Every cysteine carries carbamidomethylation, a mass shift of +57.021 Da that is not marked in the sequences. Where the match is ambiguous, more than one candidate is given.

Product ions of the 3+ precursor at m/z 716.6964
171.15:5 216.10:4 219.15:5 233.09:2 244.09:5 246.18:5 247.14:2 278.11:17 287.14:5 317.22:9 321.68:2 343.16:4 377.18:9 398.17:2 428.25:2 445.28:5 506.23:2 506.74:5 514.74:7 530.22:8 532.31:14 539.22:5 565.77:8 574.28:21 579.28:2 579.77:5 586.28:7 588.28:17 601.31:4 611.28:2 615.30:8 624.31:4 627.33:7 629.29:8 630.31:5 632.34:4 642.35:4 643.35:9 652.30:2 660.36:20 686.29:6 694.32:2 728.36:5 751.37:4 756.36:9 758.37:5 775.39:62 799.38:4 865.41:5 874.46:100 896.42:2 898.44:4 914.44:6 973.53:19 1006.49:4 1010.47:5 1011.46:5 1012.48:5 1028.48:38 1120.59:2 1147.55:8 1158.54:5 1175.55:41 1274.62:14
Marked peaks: y2 246.18, y3 317.22, y4 445.28, y5 532.31, y6 660.36, y7 775.39, y8 874.46, y9 973.53, y10 1120.59, b2 278.11, b3 377.18, b5 627.33, b6 756.36, b8 914.44, b9 1028.48, b9++ 514.74, b10 1175.55, b10++ 588.28, b11 1274.62, y4-NH3 428.25, y6-H2O 642.35, y6-NH3 643.35, y6-H2O++ 321.68, y7-NH3 758.37, b8-H2O 896.42, b9-H2O 1010.47, b9-NH3 1011.46, b9-NH3++ 506.23, b10-H2O++ 579.28, b10-NH3++ 579.77, b11-NH3++ 629.29, a10 1147.55, internal TN 216.10, internal FV-CO 219.15, internal DQ 244.09, internal FV 247.14, internal SQA 287.14, internal VDQ 343.16
Suggested sequence: YNVLHEGTNFVVDQSQAVK, 99%
Modified residues: none
Formula: C95H146N26O31
Precursor error: +1.2 ppm
Share of listed intensity explained: 78%
From protein: Scaffold protein ILK (ILK, Q13418)
Position in protein: 278-296
Organism: Homo sapiens
Observed mass: 2147.067 Da

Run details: The analysed material came from Homo sapiens. The sample: material: peripheral blood mononuclear cell nuclear extract; treatment: none (nuclear proteome); extract: nuclear extract, FASP digest; method: label-free, SAX fractionation; fraction: SAX pH 8. Fragmentation = HCD.